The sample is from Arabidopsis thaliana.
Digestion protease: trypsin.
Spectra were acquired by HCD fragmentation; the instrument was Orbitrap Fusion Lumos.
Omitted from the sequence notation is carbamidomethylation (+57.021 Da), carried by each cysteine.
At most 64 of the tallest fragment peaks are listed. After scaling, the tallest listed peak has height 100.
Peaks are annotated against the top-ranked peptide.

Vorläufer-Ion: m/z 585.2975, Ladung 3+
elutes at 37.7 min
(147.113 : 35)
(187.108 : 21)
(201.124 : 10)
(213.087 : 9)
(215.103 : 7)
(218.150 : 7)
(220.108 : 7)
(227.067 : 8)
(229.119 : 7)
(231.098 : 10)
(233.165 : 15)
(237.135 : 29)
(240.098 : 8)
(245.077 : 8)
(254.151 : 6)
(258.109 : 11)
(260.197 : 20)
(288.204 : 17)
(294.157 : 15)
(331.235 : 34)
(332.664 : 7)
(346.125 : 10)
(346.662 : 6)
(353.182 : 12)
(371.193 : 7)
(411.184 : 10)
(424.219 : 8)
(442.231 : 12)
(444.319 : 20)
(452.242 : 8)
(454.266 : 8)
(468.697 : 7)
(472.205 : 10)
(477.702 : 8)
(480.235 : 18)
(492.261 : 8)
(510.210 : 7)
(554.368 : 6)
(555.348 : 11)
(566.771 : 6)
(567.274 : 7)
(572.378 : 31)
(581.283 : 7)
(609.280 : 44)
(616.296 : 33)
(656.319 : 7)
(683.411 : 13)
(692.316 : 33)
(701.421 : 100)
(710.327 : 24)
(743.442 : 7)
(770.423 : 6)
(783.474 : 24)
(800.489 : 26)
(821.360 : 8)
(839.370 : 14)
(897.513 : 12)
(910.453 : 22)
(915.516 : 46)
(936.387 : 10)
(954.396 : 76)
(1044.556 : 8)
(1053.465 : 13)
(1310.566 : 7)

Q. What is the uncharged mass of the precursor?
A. Neutral mass: 1752.871 Da; formula: (m/z − 1.00728) × 3.

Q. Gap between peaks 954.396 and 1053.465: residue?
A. Taking the difference yields 99.069, in agreement with valine (V), residue mass 99.068.

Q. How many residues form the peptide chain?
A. 15 residues.

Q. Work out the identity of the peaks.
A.
147.113  y1
187.108  int(DV-CO)
201.124  int(VE-CO)
213.087  int(ET-H2O)
215.103  int(DV)
227.067  int(ED-H2O)
229.119  int(VE)
231.098  int(ET)
237.135  b2
240.098  int(EQ-H2O)
245.077  int(ED)
258.109  int(EQ)
260.197  y2
294.157  b3
331.235  y3
346.125  int(TED)
346.662  b6-H2O^2
353.182  int(EQI-H2O)
371.193  int(EQI)
411.184  b7-H2O^2
442.231  int(EQIA)
444.319  y4
452.242  a4
468.697  b8-H2O^2
472.205  int(DVEQ)
477.702  b8^2
480.235  b4
510.210  int(HGWE)
555.348  y5-NH3
572.378  y5
581.283  a5
609.280  b5
683.411  y6-H2O
692.316  b6-H2O
701.421  y6
710.327  b6
800.489  y7
821.360  b7-H2O
839.370  b7
897.513  y8-H2O
915.516  y8
936.387  b8-H2O
954.396  b8
1044.556  y9
1053.465  b9
1310.566  b11

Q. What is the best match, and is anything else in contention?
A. {"VHGWETEDVEQIAIK": "99%"}

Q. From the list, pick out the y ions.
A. y1, y2, y3, y4, y5, y6, y7, y8 and y9.

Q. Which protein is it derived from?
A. Adenosine kinase 2 (ADK2, Q9LZG0), residues 233 to 247 (not unique: other genes encoding it, 2).

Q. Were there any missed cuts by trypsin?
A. The peptide contains none.

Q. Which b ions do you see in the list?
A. b2, b3, b4, b5, b6, b7, b8, b9 and b11.